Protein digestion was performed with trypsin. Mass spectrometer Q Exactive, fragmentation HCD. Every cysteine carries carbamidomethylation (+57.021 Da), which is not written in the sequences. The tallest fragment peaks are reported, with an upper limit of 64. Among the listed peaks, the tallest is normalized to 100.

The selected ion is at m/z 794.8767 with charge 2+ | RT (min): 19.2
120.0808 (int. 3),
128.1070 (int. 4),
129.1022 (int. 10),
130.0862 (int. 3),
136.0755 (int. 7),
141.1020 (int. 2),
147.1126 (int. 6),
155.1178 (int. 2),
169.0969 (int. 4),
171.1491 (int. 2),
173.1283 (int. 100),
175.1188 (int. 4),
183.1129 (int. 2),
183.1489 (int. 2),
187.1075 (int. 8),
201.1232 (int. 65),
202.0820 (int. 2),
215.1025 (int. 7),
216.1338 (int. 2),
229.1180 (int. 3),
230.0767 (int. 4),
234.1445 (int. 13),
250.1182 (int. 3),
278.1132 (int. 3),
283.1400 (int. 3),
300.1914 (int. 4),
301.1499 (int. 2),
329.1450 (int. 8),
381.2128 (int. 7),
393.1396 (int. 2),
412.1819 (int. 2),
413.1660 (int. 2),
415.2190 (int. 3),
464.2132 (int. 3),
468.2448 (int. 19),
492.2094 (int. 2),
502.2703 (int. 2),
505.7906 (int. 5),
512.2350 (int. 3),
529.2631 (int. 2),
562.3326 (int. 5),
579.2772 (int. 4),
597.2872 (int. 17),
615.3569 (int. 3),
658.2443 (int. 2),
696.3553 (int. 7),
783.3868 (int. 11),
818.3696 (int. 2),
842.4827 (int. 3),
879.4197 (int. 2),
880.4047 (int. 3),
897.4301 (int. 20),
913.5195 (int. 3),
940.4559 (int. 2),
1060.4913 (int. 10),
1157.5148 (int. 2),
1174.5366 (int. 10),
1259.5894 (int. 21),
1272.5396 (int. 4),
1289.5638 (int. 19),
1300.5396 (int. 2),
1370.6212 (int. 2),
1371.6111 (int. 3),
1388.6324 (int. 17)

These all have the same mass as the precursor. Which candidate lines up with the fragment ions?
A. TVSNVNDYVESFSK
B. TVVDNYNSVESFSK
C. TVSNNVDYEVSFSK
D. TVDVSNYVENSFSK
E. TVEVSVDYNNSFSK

Option B. The counts of b and y ions that match are 8 for A, 16 for B, 7 for C, 8 for D and 7 for E.

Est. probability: 0.99
Labelled peaks: 173.1283: a2; 201.1232: b2; 897.4301: y8; 1289.5638: y11; 468.2448: y4; 597.2872: y5; 1388.6324: y12; 234.1445: y2; 783.3868: y7; 1060.4913: y9; 129.1022: y1-H2O; 1174.5366: y10; 329.1450: internal VDN; 187.1075: internal SV; 381.2128: y3; 696.3553: y6; 215.1025: internal VD; 136.0755: immonium Y; 147.1126: y1; 230.0767: internal DN; 1272.5396: y11-NH3; 300.1914: b3; 169.0969: internal SV-H2O; 579.2772: y5-H2O; 1371.6111: y12-NH3; 278.1132: internal NY; 229.1180: internal VE; 415.2190: b4; 120.0808: immonium F; 880.4047: y8-NH3; 283.1400: internal NSV-H2O; 130.0862: y1-NH3; 250.1182: internal NY-CO; 464.2132: internal YNSV; 512.2350: b5-NH3; 393.1396: internal DNY; 216.1338: y2-H2O; 301.1499: internal NSV; 183.1129: b2-H2O; 1370.6212: y12-H2O; 1157.5148: y10-NH3; 879.4197: y8-H2O; 529.2631: b5; 492.2094: internal VDNY; 202.0820: internal NS